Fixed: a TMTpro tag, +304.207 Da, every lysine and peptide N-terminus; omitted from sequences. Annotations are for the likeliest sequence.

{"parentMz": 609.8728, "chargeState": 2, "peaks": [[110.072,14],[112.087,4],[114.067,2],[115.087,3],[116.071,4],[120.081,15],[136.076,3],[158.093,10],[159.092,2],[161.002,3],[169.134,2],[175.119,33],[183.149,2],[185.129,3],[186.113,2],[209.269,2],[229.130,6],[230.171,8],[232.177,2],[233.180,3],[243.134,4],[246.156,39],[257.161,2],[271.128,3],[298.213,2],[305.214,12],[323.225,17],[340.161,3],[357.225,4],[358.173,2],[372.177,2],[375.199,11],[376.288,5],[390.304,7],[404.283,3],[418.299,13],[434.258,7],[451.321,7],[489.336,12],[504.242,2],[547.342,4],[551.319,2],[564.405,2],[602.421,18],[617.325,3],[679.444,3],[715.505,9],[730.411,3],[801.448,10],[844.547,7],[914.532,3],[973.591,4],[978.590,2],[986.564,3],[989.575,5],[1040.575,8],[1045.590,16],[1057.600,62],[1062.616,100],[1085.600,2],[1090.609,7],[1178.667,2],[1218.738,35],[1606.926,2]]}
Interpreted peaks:
ion	m/z
imm(R-17)	112.087
y1-17	158.093
y1	175.119
y2-17	229.130
y2	246.156
int(ALL)	298.213
tag ion	305.214
y3-17	358.173
int(LEE)	372.177
y3	375.199
a1	390.304
b1	418.299
b2	489.336
y4	504.242
b3	602.421
y5	617.325
b4	715.505
y6	730.411
y7	801.448
b5	844.547
b6	973.591
prec	1218.738
Call: IALLEEAR
Confidence: high
Could also be: LALLEEAR (very low)
Monoisotopic mass: 1217.7304 Da; Share of listed intensity explained: 42%; Order taken from the database: none

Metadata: Species: Homo sapiens. The protease here was trypsin. Which instrument? Q Exactive HF-X. These are deconvoluted peaks, so an ion of higher charge, the precursor included, can appear at its 1+ m/z.